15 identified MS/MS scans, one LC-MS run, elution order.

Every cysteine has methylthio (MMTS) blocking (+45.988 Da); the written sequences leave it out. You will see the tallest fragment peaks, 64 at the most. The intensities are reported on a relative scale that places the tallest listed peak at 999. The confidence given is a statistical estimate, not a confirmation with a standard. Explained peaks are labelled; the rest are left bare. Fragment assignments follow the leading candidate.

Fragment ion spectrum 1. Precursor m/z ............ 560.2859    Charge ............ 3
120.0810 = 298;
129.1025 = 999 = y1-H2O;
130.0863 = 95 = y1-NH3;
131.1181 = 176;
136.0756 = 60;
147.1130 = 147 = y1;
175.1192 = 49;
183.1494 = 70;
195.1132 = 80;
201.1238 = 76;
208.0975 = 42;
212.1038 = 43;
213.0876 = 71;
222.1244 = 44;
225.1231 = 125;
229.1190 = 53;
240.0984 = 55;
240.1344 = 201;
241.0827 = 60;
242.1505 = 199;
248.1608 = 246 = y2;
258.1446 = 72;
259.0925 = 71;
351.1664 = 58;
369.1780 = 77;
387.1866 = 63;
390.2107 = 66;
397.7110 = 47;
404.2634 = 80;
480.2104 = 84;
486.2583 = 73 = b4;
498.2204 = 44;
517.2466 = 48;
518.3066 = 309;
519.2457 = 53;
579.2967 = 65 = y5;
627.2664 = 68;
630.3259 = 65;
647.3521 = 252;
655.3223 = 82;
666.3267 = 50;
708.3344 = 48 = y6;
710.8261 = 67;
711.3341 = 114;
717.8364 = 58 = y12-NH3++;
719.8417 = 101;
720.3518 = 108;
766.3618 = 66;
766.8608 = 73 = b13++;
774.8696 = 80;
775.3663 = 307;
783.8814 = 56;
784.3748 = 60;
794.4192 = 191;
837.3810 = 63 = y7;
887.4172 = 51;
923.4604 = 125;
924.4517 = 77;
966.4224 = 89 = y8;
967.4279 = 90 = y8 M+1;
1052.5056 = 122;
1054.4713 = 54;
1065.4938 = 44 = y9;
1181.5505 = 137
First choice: KVEEKVEEETTETK
P(correct): 90%
Share of listed intensity explained: 29%; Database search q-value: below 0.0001; Protein: LOW QUALITY PROTEIN: twitchin-like (LOC103512392, A0A3Q0IZK0); Residues whose order the peaks leave open: K1-E4, T10-E12

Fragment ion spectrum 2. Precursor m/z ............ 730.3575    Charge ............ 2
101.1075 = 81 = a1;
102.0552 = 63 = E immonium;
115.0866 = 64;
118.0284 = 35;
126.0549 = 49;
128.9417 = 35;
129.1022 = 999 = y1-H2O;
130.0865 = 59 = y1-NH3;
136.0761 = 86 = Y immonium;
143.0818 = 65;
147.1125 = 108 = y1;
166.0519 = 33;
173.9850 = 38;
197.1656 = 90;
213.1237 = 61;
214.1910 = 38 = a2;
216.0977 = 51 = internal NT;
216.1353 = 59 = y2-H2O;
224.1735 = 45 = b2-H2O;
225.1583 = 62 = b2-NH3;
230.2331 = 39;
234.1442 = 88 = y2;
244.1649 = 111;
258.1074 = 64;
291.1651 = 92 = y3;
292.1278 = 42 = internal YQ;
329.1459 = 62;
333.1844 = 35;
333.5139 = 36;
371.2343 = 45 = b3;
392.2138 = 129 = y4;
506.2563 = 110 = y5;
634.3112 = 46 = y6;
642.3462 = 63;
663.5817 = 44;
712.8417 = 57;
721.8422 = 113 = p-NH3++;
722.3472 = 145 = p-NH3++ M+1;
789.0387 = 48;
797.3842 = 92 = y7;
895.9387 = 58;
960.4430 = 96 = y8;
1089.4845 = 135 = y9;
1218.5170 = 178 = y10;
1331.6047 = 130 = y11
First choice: KLEEYYQNTGSK
P(correct): 99%
Share of listed intensity explained: 74%; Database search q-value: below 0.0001; Protein: Glucose-6-phosphate isomerase (LOC103514039, A0A1S3DAU5); Residues whose order the peaks leave open: none

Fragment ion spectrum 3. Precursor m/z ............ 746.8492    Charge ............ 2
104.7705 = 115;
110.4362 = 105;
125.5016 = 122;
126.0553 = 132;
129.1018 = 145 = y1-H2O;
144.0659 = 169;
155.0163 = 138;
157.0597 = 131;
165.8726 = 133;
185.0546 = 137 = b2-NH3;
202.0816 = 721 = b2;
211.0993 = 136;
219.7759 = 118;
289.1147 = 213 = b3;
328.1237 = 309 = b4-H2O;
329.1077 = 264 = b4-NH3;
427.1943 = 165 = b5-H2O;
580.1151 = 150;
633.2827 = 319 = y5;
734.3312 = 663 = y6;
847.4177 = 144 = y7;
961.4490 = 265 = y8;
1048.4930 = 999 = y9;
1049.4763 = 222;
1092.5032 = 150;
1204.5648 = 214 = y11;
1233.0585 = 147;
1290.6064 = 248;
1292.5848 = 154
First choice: SNSGVSNITNEENK
P(correct): 99%
Share of listed intensity explained: 66%; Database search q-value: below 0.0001; Protein: Protein lethal(2)essential for life-like isoform X1 (LOC103510703, A0A1S4EDL2); Residues whose order the peaks leave open: S1-N2, G4-V5, N10-K14

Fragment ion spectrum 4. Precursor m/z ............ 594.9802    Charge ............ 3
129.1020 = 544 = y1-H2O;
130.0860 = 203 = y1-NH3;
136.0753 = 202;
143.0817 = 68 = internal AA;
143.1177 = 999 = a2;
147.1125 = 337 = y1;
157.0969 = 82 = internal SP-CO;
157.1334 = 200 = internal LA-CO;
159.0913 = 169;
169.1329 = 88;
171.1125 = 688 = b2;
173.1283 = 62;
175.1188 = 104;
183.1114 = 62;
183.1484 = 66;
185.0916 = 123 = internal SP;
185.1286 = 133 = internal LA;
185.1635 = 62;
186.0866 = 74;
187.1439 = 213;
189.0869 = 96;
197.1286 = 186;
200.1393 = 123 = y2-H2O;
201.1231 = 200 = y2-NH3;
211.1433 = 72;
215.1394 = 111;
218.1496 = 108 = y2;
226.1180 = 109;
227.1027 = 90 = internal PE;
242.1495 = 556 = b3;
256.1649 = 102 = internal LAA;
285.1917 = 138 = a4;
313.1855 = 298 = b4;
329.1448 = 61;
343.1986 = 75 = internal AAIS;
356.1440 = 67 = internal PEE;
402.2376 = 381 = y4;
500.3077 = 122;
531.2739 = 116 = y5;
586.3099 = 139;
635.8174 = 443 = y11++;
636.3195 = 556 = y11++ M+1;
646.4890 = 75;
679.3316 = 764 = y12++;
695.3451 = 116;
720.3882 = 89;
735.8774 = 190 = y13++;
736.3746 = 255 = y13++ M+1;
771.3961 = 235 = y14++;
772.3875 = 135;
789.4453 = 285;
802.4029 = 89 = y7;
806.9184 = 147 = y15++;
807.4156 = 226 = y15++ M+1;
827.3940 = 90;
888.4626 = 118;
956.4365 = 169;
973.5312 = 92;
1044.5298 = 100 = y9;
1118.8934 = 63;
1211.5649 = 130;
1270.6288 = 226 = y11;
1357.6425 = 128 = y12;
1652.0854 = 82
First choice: GLAAISPEEIRDEPSAK
P(correct): 99%
Share of listed intensity explained: 72%; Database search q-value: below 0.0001; Protein: MICOS complex subunit MIC60 (LOC103516929, A0A3Q0J999); Residues whose order the peaks leave open: G1-L2, P7-E8, E9-I10, R11-D12, P14-S15

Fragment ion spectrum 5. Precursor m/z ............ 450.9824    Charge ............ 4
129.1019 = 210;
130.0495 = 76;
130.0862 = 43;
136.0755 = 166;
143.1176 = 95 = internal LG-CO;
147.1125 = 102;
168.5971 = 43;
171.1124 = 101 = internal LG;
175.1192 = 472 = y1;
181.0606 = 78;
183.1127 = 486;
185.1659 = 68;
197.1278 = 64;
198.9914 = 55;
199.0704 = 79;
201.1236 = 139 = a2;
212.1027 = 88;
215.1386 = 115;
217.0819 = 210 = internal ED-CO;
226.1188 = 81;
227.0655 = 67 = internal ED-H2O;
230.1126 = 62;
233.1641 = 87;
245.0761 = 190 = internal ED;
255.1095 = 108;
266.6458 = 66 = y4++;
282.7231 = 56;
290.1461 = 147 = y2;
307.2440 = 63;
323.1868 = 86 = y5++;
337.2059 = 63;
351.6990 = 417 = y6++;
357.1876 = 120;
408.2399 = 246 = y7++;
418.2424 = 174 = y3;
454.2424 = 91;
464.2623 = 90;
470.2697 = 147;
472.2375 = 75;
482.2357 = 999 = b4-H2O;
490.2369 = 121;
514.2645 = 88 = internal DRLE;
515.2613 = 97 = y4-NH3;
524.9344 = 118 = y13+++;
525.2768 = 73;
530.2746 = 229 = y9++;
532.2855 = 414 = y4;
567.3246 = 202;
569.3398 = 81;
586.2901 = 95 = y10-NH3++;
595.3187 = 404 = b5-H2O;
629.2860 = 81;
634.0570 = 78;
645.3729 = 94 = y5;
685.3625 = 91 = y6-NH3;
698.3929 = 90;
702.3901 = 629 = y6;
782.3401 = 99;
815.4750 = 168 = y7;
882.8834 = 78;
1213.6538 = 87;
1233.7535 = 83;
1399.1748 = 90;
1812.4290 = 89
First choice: EVDRLEDELGLNKDR
P(correct): 99%
Share of listed intensity explained: 60%; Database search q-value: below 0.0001; Protein: Tropomyosin-1 isoform X1 (LOC103507752, A0A1S4EA30); Residues whose order the peaks leave open: E1-V2, D3-E6, D7-E8

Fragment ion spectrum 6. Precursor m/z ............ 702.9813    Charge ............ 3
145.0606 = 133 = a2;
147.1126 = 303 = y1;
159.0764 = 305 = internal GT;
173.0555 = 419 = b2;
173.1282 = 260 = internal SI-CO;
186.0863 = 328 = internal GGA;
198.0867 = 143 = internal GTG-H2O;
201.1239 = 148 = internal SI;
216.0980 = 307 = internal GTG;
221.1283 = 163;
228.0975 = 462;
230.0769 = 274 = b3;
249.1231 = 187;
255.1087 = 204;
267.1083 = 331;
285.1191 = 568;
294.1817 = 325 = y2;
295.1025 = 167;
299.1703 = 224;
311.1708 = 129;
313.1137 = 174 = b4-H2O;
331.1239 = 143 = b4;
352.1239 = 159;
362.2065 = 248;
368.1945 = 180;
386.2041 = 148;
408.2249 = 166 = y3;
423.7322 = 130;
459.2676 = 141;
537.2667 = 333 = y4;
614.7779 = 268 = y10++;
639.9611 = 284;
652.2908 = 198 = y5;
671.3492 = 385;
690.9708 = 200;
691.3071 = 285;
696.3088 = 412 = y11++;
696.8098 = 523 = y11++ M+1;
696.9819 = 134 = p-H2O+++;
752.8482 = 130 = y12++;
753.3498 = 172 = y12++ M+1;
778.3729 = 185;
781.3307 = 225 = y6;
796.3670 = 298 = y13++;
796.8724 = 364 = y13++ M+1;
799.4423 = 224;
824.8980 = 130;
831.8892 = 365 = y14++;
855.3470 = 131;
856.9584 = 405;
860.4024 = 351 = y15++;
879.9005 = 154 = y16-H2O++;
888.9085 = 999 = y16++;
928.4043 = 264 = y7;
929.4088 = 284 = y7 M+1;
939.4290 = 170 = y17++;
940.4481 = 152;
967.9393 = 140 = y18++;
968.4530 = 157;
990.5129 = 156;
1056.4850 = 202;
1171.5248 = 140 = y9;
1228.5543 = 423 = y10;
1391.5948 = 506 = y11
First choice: GDGTGGASIYGDKFEDENFK
P(correct): 99%
Share of listed intensity explained: 62%; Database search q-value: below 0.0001; Protein: Peptidyl-prolyl cis-trans isomerase (LOC103522502, A0A1S4EQS1); Residues whose order the peaks leave open: G1-D2, D12-K13

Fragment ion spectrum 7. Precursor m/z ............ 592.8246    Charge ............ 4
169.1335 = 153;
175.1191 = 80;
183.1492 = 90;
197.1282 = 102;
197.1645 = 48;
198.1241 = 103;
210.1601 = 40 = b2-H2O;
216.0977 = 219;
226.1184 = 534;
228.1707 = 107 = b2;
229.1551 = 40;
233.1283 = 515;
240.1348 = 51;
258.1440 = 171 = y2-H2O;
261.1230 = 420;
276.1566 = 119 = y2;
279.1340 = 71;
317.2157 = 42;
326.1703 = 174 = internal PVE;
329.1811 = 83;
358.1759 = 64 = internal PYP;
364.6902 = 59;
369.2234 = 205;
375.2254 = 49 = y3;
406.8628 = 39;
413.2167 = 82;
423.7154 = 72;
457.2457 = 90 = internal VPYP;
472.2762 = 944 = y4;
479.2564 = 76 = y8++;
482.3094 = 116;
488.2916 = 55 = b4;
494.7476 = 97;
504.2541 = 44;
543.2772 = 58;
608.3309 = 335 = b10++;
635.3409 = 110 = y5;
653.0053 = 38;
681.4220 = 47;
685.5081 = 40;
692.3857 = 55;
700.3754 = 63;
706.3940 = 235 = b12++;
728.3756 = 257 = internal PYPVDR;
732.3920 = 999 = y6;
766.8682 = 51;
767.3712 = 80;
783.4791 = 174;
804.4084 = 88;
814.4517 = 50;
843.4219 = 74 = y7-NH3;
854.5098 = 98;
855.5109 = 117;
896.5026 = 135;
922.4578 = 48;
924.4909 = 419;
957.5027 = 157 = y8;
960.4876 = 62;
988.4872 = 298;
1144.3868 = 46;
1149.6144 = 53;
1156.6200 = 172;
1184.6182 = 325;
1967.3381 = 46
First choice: KVPYPVDRPYPVPQPYPVEK
P(correct): 90%
Share of listed intensity explained: 41%; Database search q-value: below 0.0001; Protein: Zinc finger protein 512B-like (LOC108254399, A0A1S4ERT1); Residues whose order the peaks leave open: K1-V2, P3-Y4, P5-Y10, P11-V12, P13-Q14, E19-K20

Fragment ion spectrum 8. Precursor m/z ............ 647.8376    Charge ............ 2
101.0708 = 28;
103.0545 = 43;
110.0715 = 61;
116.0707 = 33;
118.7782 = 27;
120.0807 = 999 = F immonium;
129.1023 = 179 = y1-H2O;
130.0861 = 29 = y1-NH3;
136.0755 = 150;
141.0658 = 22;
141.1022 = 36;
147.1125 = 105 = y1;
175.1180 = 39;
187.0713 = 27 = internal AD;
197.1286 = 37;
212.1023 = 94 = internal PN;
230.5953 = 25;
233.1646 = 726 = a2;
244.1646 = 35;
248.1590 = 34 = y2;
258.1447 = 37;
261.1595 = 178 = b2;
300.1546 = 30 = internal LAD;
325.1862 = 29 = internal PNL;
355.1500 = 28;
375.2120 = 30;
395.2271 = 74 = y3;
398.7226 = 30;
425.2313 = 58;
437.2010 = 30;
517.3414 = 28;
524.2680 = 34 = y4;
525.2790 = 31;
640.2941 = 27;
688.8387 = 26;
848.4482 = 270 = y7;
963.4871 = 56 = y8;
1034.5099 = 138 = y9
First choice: FLADPNLEFTK
P(correct): 99%
Share of listed intensity explained: 78%; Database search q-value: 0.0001; Residues whose order the peaks leave open: F1-L2, P5-L7

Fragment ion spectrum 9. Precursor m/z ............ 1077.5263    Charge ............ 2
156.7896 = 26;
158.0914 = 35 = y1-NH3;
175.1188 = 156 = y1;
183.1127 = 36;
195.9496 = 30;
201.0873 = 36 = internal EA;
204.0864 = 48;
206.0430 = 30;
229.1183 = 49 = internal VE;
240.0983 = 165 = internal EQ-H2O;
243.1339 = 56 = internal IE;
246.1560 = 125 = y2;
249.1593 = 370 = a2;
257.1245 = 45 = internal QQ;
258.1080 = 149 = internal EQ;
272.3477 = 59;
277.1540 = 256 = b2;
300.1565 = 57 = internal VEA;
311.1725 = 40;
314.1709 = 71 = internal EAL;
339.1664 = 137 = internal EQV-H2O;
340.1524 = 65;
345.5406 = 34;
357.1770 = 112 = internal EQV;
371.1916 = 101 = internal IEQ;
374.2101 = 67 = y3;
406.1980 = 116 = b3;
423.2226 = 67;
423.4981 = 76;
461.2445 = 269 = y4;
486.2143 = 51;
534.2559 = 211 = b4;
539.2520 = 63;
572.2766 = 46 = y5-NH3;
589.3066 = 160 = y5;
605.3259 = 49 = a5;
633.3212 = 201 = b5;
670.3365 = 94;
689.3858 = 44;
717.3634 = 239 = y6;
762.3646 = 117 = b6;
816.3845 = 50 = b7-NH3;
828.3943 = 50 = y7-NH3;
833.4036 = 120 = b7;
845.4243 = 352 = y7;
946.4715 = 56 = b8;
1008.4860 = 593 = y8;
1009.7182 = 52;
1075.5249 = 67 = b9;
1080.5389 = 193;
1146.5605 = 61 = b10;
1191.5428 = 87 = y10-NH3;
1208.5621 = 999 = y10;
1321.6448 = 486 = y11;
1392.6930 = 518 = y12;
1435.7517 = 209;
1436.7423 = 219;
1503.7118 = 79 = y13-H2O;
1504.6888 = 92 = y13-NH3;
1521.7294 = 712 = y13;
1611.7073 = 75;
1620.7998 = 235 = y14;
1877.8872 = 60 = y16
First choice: YIEQVEALEAYQQQSQAR
P(correct): 99%
Share of listed intensity explained: 84%; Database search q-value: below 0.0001; Protein: LOW QUALITY PROTEIN: titin (LOC103524768, A0A3Q0IN52); Residues whose order the peaks leave open: Y1-I2

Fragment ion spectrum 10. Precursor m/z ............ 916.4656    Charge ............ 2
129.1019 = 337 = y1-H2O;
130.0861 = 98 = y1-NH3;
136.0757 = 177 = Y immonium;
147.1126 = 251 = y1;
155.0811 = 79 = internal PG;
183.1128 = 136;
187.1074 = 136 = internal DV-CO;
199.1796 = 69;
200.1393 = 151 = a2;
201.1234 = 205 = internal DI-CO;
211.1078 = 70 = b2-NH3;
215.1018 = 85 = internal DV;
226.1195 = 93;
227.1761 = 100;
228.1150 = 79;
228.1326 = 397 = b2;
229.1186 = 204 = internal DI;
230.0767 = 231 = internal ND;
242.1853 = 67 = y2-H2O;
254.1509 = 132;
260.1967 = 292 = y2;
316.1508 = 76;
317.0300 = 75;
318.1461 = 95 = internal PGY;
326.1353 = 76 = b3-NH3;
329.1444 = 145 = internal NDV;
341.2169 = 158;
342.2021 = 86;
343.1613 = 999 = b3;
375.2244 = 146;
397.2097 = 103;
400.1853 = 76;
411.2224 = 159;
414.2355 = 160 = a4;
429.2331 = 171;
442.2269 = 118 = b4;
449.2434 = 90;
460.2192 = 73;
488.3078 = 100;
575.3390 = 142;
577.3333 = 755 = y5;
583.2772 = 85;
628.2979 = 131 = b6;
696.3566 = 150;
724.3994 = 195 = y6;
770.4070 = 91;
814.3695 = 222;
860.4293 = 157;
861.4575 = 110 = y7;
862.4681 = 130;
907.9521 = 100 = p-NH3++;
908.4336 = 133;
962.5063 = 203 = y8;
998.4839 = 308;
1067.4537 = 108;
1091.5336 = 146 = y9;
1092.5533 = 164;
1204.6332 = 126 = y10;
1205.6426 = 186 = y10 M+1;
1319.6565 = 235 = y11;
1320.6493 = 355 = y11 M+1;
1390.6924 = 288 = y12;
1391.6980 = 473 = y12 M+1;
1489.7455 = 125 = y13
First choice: LNDVADIETHFPGYLK
P(correct): 99%
Share of listed intensity explained: 68%; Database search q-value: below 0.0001; Protein: Inorganic pyrophosphatase (LOC103505878, A0A1S3CV85); Residues whose order the peaks leave open: L1-N2, P12-Y14

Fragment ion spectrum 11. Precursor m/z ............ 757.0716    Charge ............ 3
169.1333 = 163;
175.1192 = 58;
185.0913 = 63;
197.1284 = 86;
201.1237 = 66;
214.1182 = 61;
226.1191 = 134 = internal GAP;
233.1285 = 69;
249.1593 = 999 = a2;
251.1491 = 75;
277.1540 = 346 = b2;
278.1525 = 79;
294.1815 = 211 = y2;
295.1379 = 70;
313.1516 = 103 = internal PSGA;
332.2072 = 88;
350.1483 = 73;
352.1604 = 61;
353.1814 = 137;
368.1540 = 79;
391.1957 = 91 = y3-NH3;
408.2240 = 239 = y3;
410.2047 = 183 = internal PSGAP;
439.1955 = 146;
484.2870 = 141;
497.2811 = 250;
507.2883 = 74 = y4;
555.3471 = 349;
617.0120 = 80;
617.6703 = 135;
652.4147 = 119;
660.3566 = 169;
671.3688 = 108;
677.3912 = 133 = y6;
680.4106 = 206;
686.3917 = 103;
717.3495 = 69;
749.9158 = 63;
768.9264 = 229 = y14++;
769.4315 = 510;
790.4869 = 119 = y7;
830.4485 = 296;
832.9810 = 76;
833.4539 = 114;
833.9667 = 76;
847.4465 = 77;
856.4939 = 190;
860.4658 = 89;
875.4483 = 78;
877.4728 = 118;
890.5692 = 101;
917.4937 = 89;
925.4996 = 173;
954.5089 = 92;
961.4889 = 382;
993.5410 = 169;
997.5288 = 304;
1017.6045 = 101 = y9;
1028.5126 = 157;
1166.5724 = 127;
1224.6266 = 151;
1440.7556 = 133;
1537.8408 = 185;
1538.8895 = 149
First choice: YLSGPSGAPVGEHQVLGLVNFK
P(correct): 90%
Share of listed intensity explained: 30%; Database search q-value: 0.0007; Protein: Chorion class high-cysteine HCB protein 13-like (LOC103507681, A0A1S3CYF9); Residues whose order the peaks leave open: Y1-L2, S3-A8, P9-H13, Q14-V15, G17-L18, F21-K22

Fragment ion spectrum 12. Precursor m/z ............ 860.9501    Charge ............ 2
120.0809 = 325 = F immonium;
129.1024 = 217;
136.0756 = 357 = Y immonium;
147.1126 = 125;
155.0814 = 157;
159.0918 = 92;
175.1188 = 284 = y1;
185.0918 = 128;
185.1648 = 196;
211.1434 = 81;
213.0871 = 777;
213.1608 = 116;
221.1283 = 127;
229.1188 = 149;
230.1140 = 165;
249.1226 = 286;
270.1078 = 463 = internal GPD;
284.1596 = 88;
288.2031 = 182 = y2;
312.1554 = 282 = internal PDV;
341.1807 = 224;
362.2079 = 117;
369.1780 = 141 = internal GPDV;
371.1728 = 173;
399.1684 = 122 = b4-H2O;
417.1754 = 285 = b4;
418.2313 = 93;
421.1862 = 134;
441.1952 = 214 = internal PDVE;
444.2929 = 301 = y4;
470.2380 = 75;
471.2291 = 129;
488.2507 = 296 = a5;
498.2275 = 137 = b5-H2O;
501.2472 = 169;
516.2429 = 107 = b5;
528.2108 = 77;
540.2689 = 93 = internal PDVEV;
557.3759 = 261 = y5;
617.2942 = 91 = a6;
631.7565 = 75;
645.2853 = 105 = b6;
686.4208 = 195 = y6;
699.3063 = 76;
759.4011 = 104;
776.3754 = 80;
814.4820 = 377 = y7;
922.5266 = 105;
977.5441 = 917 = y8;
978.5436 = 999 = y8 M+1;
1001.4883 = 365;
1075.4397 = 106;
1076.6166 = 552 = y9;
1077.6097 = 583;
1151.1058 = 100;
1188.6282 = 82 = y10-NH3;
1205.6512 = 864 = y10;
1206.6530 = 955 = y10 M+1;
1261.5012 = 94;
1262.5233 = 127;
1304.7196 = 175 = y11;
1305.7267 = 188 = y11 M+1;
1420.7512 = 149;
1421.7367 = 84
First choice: FGPDVEVYQELGVLR
P(correct): 99%
Share of listed intensity explained: 61%; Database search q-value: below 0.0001; Protein: Basement membrane-specific heparan sulfate proteoglycan core protein (LOC103509453, A0A3Q0ITJ2); Residues whose order the peaks leave open: F1-D4, G12-V13

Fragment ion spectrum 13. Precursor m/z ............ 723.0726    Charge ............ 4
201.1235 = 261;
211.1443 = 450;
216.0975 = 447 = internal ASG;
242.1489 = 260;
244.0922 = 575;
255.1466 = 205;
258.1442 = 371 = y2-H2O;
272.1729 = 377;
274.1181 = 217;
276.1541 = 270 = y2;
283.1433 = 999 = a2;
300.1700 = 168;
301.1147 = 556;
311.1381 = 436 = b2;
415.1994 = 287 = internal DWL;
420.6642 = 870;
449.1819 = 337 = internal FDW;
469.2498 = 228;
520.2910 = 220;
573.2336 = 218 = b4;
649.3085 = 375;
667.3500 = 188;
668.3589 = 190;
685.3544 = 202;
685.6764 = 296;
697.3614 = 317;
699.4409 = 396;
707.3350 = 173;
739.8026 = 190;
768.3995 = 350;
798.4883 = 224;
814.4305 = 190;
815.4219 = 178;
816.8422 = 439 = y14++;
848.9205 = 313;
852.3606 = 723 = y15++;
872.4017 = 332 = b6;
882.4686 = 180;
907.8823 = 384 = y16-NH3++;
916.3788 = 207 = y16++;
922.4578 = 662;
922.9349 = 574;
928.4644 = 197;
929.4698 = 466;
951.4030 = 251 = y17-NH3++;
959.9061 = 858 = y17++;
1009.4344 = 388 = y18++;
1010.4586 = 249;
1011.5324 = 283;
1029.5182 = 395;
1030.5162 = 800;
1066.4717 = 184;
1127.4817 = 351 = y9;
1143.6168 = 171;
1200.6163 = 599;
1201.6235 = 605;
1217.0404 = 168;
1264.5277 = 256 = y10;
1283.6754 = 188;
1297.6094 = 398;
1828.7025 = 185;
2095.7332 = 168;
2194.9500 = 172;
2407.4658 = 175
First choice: YFFDWLVSQASGSHHSFETEEEEK
P(correct): 90%
Share of listed intensity explained: 34%; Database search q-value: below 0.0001; Protein: folate gamma-glutamyl hydrolase (LOC103506392, A0A3Q0ILW1); Residues whose order the peaks leave open: Y1-F2, F3-D4, W5-L6, S11-H14, S16-E22, E23-K24

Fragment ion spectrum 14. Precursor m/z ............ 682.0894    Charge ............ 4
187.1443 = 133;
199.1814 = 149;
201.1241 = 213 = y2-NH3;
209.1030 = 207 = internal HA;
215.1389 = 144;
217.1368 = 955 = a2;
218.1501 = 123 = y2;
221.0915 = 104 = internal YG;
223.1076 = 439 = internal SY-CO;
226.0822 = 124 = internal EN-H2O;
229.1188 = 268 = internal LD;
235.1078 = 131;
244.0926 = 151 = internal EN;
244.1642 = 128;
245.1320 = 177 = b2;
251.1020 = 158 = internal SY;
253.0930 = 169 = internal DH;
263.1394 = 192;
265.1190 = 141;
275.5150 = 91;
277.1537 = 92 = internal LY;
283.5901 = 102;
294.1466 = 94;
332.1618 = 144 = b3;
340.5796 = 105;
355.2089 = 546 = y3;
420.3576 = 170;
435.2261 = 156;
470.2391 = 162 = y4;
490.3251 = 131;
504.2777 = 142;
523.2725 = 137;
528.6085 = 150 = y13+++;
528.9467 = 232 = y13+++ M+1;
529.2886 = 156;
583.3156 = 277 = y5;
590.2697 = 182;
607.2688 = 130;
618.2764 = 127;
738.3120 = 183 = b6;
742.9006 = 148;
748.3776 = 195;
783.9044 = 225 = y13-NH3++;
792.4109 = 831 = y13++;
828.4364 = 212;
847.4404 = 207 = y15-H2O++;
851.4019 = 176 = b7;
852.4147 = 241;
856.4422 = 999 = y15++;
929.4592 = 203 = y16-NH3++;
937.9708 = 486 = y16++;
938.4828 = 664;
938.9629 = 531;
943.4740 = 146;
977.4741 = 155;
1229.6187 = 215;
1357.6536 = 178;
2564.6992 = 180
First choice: MLSYENLYGAPFRPCQLLLDHAK
P(correct): 90%
Share of listed intensity explained: 59%; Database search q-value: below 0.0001; Protein: Trifunctional enzyme subunit alpha, mitochondrial-like (LOC103508477, A0A1S3CZW7); Residues whose order the peaks leave open: M1-L2, Y4-N6, G9-A10, P11-L18, A22-K23

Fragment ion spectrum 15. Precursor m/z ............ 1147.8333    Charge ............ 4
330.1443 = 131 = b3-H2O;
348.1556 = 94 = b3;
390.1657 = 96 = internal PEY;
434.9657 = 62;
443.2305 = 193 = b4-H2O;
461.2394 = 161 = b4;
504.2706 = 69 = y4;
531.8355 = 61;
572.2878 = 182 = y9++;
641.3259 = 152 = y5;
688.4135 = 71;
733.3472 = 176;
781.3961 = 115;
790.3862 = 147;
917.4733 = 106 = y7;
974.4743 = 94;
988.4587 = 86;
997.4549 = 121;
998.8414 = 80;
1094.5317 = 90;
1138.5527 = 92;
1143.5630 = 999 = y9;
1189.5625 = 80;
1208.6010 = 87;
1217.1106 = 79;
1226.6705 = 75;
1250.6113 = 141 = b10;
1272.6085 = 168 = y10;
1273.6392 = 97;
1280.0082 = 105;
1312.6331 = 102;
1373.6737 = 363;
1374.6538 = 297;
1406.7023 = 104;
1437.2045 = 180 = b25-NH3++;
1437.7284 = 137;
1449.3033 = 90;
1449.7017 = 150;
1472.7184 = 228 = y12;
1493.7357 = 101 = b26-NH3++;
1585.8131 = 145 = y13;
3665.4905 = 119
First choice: YPSIPWTEYINTILSPNAQLKDDETIIVTEPEYIHDLEK
P(correct): 90%
Share of listed intensity explained: 51%; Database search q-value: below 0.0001; Residues whose order the peaks leave open: Y1-S3, P5-I10, N11-I26, V28-T29, P31-E32, Y33-I34, D36-K39

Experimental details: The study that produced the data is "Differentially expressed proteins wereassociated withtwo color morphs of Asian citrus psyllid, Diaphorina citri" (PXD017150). Taxon: Diaphorina citri. Whole psyllids cryoground, TCA/acetone precipitation, urea/TEAB resuspension, DTT reduction, MMTS alkylation, trypsin digestion, MCX SPE cleanup; LC-MS/MS on a Q Exactive. Proteins were proteolysed with trypsin. MS used: Q Exactive.